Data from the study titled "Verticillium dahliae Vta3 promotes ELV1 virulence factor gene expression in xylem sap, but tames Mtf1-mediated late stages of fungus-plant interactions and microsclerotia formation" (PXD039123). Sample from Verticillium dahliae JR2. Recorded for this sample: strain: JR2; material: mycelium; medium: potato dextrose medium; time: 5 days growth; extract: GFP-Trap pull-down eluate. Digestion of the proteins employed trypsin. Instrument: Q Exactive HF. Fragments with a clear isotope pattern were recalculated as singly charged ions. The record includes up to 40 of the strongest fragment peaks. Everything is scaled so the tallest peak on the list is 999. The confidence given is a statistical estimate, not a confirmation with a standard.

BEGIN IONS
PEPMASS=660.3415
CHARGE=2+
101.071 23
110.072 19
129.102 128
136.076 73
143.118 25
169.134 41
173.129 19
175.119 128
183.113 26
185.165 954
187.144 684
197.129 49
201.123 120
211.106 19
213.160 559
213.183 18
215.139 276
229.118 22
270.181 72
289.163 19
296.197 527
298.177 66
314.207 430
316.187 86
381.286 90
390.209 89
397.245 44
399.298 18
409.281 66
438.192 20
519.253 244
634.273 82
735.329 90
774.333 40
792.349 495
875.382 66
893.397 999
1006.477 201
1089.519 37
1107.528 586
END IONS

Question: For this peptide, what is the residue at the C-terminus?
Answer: Arginine [R].

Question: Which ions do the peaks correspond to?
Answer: 893.397 = y8, 185.165 = a2, 187.144 = int. TI-CO, 1107.528 = y10, 213.160 = b2, 296.197 = b3-H2O, 792.349 = y7, 314.207 = b3, 215.139 = int. TI, 519.253 = y4, 1006.477 = y9, 175.119 = y1, 201.123 = int. VT, 735.329 = y6, 390.209 = y3, 316.187 = int. TIT, 634.273 = y5, 875.382 = y8-H2O, 409.281 = b4-H2O, 298.177 = int. TIT-H2O, 197.129 = int. TI-H2O, 774.333 = y7-H2O, 1089.519 = y10-H2O, 183.113 = int. VT-H2O, 438.192 = y8-H2O(2+), 173.129 = int. VT-CO, 289.163 = y2

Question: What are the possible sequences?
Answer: LVTITGTDETNR
Est. probability: 99%

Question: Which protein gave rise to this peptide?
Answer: K Homology domain-containing protein (BJF96_g2210, A0A2J8CCI6), residues 449 to 460.

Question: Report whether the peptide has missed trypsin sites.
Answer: None present.

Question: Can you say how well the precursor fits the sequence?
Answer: Calculation gives m/z 660.3437, hence an error of -3.3 ppm.